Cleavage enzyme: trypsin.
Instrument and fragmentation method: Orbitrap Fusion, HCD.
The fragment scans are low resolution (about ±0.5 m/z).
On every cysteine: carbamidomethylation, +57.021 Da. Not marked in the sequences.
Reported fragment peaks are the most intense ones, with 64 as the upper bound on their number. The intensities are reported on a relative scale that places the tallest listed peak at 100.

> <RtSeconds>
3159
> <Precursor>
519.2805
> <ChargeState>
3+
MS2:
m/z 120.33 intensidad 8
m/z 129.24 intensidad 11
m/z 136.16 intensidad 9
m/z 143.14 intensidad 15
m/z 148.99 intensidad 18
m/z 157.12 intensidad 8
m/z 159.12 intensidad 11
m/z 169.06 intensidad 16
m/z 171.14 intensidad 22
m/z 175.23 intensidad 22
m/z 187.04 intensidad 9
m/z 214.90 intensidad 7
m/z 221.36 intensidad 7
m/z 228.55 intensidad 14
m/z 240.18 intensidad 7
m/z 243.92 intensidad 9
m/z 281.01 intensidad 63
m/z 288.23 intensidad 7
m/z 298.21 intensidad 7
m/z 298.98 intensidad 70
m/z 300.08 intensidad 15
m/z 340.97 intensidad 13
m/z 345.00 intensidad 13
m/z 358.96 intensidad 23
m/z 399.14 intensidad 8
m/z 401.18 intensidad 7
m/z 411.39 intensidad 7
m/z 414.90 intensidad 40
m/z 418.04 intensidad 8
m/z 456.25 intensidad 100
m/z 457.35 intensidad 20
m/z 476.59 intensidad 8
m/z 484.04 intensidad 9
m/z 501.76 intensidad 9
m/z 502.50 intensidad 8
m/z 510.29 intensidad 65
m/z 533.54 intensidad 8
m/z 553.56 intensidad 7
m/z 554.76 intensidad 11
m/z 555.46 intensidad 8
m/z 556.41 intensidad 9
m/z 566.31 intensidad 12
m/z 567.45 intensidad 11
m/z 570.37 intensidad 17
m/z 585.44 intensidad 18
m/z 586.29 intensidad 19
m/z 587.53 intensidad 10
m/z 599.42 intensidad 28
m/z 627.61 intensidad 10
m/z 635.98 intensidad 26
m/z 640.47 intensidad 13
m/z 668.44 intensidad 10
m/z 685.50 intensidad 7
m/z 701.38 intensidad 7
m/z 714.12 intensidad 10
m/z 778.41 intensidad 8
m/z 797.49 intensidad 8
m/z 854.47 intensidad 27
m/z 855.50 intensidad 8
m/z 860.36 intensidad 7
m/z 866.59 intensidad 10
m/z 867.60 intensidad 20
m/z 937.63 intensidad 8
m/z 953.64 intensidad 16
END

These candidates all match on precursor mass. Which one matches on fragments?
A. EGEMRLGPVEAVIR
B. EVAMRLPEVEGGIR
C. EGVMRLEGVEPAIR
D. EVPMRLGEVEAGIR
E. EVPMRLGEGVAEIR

Answer: C
Number of matched b and y ions: 10 for A, 8 for B, 12 for C, 7 for D and 7 for E.

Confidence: 0.99
Peaks accounted for:
| m/z | ion |
|---|---|
| 175.23 | y1 |
| 288.23 | y2 |
| 456.25 | y4 |
| 585.44 | y5 |
| 570.37 | y10 2+ |
| 635.98 | y11 2+ |
| 685.50 | y12 2+ |
| 714.12 | y13 2+ |
| 476.59 | y13 3+ |
| 187.04 | b2 |
| 599.42 | b11 2+ |
| 157.12 | y1-H2O |
| 169.06 | b2-H2O |
| 668.44 | b6-H2O |
| 797.49 | b7-H2O |
| 854.47 | b8-H2O |
| 159.12 | a2 |
| 399.14 | b4-H2O or b7-H2O 2+ |
| 457.35 | y4 13C |
| 855.50 | b8-H2O 13C |